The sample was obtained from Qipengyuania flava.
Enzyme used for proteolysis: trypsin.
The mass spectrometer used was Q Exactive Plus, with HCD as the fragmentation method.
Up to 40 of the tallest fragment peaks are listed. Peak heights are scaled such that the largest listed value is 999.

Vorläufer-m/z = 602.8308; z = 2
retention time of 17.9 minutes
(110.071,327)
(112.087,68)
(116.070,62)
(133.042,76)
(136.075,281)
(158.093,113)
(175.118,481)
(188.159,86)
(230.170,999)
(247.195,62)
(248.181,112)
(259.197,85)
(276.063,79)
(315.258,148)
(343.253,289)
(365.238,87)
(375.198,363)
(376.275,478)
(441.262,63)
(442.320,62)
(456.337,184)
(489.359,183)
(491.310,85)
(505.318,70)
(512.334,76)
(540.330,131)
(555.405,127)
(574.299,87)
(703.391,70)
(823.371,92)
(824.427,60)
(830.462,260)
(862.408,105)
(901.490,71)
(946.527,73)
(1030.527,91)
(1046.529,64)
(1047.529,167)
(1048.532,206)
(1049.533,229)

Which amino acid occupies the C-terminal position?
The residue is arginine (R).

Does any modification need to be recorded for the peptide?
Yes, the peptide is modified: a TMT 6/10/11-plex tag on the N-terminus and carbamidomethylation on C4.

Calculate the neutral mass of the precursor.
The value is 1203.647 Da, the product of (m/z − 1.00728) and 2.

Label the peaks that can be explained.
175.12 = y1 +R | 375.20 = y3 +AE | 862.41 = y7 | 343.25 = b1 +(+229.16)-L | 456.34 = b2 +L | 555.41 = b3 +V | 830.46 = b5 +C(+57.02)D | 901.49 = b6 +A | 158.09 = y1-NH3 | 315.26 = a1 | 112.09 = immonium R-NH3 | 133.04 = immonium C(cam) | 230.17 = tag ion

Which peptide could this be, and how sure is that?
(+229.16)-LLVC(+57.02)DAER
Estimated probability: 99%